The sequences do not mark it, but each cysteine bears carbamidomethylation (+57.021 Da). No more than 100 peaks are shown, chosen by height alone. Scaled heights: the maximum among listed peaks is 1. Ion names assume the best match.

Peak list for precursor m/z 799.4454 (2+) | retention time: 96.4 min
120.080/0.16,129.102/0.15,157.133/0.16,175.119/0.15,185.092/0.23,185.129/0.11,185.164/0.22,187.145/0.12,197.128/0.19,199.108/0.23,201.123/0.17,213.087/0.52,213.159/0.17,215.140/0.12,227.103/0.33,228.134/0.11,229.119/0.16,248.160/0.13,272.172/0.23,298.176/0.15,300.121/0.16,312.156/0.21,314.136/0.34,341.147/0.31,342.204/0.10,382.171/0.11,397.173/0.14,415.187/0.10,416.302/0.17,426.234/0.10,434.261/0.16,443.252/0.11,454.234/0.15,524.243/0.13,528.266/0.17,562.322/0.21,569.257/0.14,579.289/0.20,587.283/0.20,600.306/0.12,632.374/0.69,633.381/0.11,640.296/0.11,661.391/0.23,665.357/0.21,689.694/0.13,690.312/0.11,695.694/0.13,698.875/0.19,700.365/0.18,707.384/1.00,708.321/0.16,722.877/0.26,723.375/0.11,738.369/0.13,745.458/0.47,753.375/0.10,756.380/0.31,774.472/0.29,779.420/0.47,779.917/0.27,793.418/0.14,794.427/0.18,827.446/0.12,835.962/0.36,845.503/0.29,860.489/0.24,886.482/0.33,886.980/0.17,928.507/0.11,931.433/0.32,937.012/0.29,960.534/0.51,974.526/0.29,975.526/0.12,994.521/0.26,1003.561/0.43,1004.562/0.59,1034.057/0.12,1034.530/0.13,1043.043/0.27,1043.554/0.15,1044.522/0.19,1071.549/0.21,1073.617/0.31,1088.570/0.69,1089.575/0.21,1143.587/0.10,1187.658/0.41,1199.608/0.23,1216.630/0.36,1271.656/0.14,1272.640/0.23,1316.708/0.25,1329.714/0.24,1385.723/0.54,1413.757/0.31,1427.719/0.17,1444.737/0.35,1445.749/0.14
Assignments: 248.16 y2 +TK, 434.26 y4 +SV, 562.32 y5 +Q, 661.39 y6 +V, 774.47 y7 +L, 845.50 y8 +A, 960.53 y9 +D, 1073.62 y10 +L, 1187.66 y11 +N, 1316.71 y12 +E, 1413.76 y13 +P, 707.38 y13++, 185.13 b2 +AI, 753.38 b7, 129.10 y1-H2O, 698.88 y13-NH3++, 157.13 a2, 341.15 int. PEN, 569.26 int. PENLD, 640.30 int. PENLDA
Putative peptide: AIPENLDALVQSVTK, confident, 99%
Mods: none; Theoretical neutral mass: 1596.8723 Da; Matched intensity: 23%; Protein match: V-type proton ATPase subunit C (TGME49_315620, A0A125YL36); Position in protein: 129-143; Neutral mass: 1596.876 Da

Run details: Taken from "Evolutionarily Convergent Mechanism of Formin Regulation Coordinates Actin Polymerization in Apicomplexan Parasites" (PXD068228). The sample analysed here came from Toxoplasma gondii ME49. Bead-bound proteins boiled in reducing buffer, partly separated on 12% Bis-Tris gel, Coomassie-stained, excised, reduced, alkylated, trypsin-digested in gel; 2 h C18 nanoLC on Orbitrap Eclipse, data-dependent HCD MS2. Experimental condition: strain: ME49; extract: in-gel tryptic digest. Cleaved with trypsin. These spectra were measured on Orbitrap Eclipse.